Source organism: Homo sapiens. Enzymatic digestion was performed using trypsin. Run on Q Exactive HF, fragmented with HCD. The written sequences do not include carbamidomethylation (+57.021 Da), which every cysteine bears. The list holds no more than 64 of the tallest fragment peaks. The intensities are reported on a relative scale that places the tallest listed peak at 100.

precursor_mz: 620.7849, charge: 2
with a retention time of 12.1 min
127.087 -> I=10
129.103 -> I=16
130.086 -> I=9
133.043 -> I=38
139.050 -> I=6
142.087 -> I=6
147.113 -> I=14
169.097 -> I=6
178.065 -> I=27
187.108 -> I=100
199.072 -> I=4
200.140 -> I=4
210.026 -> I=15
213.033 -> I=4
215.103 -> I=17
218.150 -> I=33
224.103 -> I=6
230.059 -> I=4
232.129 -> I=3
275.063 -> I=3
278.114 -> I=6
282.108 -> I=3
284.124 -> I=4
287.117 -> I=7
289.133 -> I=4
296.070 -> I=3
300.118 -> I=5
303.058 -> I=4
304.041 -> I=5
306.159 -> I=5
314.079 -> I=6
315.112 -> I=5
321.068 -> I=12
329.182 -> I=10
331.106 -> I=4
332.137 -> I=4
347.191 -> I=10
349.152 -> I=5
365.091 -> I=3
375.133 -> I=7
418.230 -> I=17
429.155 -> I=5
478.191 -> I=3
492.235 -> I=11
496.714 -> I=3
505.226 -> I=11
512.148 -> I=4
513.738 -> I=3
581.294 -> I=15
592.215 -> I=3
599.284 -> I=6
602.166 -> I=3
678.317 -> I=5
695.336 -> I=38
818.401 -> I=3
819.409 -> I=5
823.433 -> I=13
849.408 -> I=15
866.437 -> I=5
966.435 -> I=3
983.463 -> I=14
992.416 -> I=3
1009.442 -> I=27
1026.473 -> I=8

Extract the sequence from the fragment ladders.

In neutral form, the 2+ precursor at m/z 620.7849 has a mass of 1239.555 Da.

y-ion series, C-terminus onward, starting at 19.018 (water plus a proton):
y1 147.113: +128.095 = K
y2 218.150: +71.037 = A
y3 347.191: +129.041 = E
y4 418.230: +71.039 = A
y5 581.294: +163.064 = Y
y6 695.336: +114.042 = N
y7 866.437: +171.101 = K(+43.01)
y8 1026.473: +160.036 = C(+57.02)
Gap between the last y ion and the whole peptide (MH+): 214.09 = a gap that fits D + V (order open)

b-ion ladder, read starting at the N-terminus, from a single proton (1.007):
b2 215.103: +214.096 = a gap that fits D + V (order open)
b3 375.133: +160.030 = C(+57.02)

What the steps support is [214.096 Da]CK[Carbamyl]NYAEAK; they leave the rest open.

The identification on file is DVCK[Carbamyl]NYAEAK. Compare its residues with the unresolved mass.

214.096 = DV (calculated 214.095)
Calculated mass 1239.555 Da; observed 1239.555 Da.

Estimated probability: 90%
Ions assigned: y1-H2O = 129.103, y1-NH3 = 130.086, immonium C(cam) = 133.043, y1 = 147.113, a2 = 187.108, y2-H2O = 200.140, b2 = 215.103, y2 = 218.150, int. NY = 278.114, y3-H2O = 329.182, int. CK[Carbamyl] = 332.137, y3 = 347.191, int. NYA = 349.152, b3 = 375.133, y4 = 418.230, int. NYAE = 478.191, y8-NH3++ = 505.226, y8++ = 513.738, y5 = 581.294, y6 = 695.336, y7-NH3 = 849.408, y7 = 866.437, y8-NH3 = 1009.442, y8 = 1026.473